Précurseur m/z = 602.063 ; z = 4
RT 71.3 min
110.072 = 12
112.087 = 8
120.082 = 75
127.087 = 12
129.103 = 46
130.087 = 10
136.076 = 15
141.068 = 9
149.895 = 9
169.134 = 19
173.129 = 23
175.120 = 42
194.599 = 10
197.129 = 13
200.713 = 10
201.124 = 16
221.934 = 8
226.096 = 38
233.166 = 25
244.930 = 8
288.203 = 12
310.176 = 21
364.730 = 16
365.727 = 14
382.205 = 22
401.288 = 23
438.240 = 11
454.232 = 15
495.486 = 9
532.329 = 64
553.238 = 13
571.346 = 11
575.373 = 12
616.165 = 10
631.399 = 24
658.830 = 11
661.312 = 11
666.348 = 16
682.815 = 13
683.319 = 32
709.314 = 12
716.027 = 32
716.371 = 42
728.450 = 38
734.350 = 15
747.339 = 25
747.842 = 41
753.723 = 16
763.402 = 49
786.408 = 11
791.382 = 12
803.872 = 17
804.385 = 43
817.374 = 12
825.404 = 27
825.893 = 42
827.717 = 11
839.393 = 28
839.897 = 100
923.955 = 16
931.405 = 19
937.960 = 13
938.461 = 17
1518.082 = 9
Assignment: FLC[Carbamidomethyl]EYSRRHDELAPVMLLR [0.99]
Calculated monoisotopic mass: 2404.2144 Da
Share of listed intensity explained: 34%
Source protein: Alpha-fetoprotein-like (LOC110089918, A0A6J0V7Y0)
Protein's organism: Pogona vitticeps
Ions assigned: 175.120: y1 | 288.203: y2 | 401.288: y3 | 532.329: y4 | 631.399: y5 | 728.450: y6 | 364.730: y6^2+ | 682.815: b10^2+ | 747.339: b11^2+ | 803.872: b12^2+ | 839.393: b13^2+ | 233.166: a2 | 110.072: imm(H) | 112.087: imm(R-NH3) | 120.082: imm(F) | 136.076: imm(Y) | 747.842: b11^2+ isotope

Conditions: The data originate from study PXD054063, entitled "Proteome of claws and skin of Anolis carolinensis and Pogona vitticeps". The study's record names Anolis carolinensis and Pogona vitticeps. Experimental condition: material: back skin. Enzyme used for proteolysis: trypsin. Instrument: Orbitrap Exploris 480 (fragmentation by HCD).